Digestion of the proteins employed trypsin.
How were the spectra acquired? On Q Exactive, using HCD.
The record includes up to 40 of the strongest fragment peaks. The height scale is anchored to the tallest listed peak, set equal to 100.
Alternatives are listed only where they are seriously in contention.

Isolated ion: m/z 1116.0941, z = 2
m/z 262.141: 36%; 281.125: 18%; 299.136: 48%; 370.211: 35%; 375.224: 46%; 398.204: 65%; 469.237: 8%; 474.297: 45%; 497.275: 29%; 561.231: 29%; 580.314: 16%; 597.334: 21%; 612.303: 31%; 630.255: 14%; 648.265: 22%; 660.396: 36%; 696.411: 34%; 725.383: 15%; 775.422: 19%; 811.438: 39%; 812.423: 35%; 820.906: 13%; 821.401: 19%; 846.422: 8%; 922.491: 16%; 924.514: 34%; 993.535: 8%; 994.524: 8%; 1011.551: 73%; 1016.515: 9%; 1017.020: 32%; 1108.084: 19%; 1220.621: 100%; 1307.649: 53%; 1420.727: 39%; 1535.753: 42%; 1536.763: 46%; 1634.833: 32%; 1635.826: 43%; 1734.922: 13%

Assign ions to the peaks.
y2 (262.141) | y3 (375.224) | y4 (474.297) | y6 (660.396) | y7 (775.422) | y8 (922.491) | y11 (1220.621) | y12 (1307.649) | y13 (1420.727) | y14 (1535.753) | y15 (1634.833) | y19++ (1016.515) | b6 (597.334) | b7 (696.411) | b8 (811.438) | b9 (924.514) | b10 (1011.551) | b6-NH3 (580.314) | b10-H2O (993.535) | b10-NH3 (994.524) | b10-H2O++ (497.275) | b16-H2O++ (820.906) | b16-NH3++ (821.401) | int(PSN-H2O) (281.125) | int(PSN) (299.136) | int(PSNV) (398.204) | int(PSNFD) (561.231) | int(PSNVVD) (612.303) | int(PSNFDS) (648.265) | y14 13C (1536.763) | y15 13C (1635.826)

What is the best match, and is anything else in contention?
#1 KAPSNVVDLSPSNFDSVVLDK (confidence 99%)

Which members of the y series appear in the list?
y2, y3, y4, y6, y7, y8, y11, y12, y13, y14, y15 and y19.

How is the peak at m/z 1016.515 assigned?
The identity of the m/z 1016.515 peak is y19++: the last 19 residues (PSNVVDLSPSNFDSVVLDK), charge 2+.

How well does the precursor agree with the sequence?
The calculated m/z is 1116.0813, so the error is +11.4 ppm.